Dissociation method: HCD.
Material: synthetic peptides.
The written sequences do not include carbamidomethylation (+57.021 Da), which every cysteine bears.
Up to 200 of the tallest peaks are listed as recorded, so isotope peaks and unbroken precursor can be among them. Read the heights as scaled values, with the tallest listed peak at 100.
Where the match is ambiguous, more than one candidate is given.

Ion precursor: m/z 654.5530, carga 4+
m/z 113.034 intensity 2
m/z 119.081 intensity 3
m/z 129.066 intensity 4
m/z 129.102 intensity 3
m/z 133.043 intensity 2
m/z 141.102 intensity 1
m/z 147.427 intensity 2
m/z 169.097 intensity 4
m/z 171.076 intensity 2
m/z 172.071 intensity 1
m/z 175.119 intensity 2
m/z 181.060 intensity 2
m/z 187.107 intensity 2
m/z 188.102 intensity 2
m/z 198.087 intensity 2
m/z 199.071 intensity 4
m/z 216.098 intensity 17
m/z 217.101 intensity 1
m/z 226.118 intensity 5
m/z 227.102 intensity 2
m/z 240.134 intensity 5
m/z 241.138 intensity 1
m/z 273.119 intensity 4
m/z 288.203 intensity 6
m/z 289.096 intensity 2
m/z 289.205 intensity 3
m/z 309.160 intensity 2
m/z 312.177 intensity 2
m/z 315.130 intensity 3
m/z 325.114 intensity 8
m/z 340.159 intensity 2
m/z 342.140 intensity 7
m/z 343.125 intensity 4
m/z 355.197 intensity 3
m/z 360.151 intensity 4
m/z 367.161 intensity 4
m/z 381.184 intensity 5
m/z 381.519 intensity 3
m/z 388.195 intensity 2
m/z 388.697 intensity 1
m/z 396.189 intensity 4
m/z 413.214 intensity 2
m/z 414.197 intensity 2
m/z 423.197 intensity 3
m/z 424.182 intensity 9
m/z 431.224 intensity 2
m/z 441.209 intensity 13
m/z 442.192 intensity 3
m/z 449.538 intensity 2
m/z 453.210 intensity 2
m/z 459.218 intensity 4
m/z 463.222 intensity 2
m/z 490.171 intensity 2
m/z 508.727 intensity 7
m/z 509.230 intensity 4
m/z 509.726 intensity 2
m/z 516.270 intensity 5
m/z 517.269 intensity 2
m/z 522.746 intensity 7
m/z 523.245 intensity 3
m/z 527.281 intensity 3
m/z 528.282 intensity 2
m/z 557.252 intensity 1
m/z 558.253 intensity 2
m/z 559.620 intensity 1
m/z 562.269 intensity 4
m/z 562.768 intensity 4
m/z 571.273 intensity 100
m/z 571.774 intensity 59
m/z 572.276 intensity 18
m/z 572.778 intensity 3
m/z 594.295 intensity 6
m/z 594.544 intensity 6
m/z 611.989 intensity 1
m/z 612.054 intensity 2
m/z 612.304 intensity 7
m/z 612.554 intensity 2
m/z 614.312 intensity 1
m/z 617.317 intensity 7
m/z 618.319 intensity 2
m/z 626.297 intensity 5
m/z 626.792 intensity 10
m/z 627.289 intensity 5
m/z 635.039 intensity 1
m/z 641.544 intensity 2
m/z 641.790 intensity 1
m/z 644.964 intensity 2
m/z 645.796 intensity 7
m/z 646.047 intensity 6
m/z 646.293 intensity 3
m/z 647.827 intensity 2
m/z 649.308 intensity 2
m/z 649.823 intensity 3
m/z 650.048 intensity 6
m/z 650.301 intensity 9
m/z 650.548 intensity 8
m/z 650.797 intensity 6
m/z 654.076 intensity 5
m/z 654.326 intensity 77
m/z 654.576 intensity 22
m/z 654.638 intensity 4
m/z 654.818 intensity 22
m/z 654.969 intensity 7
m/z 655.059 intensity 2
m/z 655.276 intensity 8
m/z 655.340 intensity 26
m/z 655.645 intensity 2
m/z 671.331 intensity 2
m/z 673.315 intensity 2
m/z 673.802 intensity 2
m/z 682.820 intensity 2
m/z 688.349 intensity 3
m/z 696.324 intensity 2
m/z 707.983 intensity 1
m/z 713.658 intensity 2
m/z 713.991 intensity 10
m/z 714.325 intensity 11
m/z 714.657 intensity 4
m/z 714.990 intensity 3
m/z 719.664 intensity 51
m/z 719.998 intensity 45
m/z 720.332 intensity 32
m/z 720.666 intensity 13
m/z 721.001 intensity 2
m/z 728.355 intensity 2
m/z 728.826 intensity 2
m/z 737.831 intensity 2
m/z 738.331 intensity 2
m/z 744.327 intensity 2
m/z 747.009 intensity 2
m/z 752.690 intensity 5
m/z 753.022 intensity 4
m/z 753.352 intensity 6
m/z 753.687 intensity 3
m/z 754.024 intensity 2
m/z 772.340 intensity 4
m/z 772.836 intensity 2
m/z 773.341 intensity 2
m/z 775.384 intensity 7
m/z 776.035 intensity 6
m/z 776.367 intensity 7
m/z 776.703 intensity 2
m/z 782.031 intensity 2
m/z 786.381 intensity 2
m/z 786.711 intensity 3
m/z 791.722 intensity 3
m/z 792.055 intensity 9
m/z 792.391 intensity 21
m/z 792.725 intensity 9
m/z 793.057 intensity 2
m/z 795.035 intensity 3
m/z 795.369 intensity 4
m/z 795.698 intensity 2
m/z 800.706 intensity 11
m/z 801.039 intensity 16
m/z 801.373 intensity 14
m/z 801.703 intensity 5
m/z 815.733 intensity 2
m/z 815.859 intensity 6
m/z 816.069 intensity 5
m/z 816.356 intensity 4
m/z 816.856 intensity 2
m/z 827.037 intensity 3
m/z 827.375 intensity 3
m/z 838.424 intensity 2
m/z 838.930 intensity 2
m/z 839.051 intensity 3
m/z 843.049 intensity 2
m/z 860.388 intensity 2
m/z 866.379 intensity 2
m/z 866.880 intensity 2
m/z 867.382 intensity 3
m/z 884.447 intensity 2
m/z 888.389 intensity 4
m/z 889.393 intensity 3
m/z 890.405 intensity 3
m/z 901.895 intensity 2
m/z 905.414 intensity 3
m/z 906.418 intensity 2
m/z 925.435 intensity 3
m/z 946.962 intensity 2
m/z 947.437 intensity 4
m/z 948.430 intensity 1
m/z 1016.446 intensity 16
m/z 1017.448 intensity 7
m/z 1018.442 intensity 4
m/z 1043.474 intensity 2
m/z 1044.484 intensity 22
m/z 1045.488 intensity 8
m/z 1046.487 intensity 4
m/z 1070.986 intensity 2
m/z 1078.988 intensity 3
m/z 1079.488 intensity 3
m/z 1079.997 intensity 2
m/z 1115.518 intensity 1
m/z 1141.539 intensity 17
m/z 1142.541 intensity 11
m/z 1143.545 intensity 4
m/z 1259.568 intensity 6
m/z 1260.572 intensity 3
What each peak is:
133.043,immonium C(cam)
169.097,int(SV-H2O)
172.071,int(NG)
175.119,y1
187.107,int(SV)
188.102,a2
198.087,b2-H2O
199.071,b2-NH3
216.098,b2
217.101,b2 13C
226.118,int(QP)
227.102,int(PE)
273.119,b3
289.096,int(CQ)
309.160,y5++
312.177,y2
342.140,b4-H2O
343.125,b4-NH3
355.197,int(PEK)
360.151,b4
367.161,int(PPGD)
381.184,y11+++
381.519,y11+++ 13C
388.195,y7++
388.697,y7++ 13C
431.224,a5
441.209,b5-H2O
442.192,b5-NH3
459.218,b5
516.270,y4
517.269,y4 13C
522.746,y10++
523.245,y10++ 13C
527.281,int(PEKAT)
528.282,int(PEKAT) 13C
562.269,y11-H2O++
562.768,y11-H2O++ 13C
571.273,y11++
571.774,y11++ 13C
572.276,y11++ 13C2
572.778,y11++ 13C3
614.312,int(PEKATS)
617.317,y5
618.319,y5 13C
626.297,y12-H2O++
626.792,y12-NH3++
627.289,y12-NH3++ 13C
650.048,p-H2O++++
650.301,p-NH3++++
650.548,p-NH3++++ 13C
650.797,p-NH3++++ 13C2
671.331,y6-NH3
673.802,b14++
688.349,y6
719.664,y21+++
719.998,y21+++ 13C
720.332,y21+++ 13C2
720.666,y21+++ 13C3
728.826,b15-H2O++
737.831,b15++
738.331,b15++ 13C
752.690,y22+++
753.022,y22+++ 13C
753.352,y22+++ 13C2
753.687,y22+++ 13C3
772.340,y15++
772.836,y15++ 13C
773.341,y15++ 13C2
775.384,y7
800.706,y24+++
801.039,y24+++ 13C
801.373,y24+++ 13C2
801.703,y24+++ 13C3
815.859,y16++
816.356,y16++ 13C
816.856,y16++ 13C2
866.379,y17++
866.880,y17++ 13C
867.382,y17++ 13C2
884.447,b9
890.405,y8
901.895,y18++
947.437,y9
1044.484,y10
1045.488,y10 13C
1046.487,y10 13C2
1078.988,b23++
1079.488,b23++ 13C
1079.997,b23++ 13C2
1141.539,y11
1142.541,y11 13C
1143.545,y11 13C2
Sequence: TNGSVPEKATSGGCQPPGDSATGFHR
Chance of being right: 0.99
PTMs: only the fixed ones; Formula: C107H167N35O40S; Calculated mass: 2614.1830 Da; Precursor error: -0.1 ppm; Intensity explained: 58%; Bonds covered: 20 of 25; Measured neutral mass: 2614.183 Da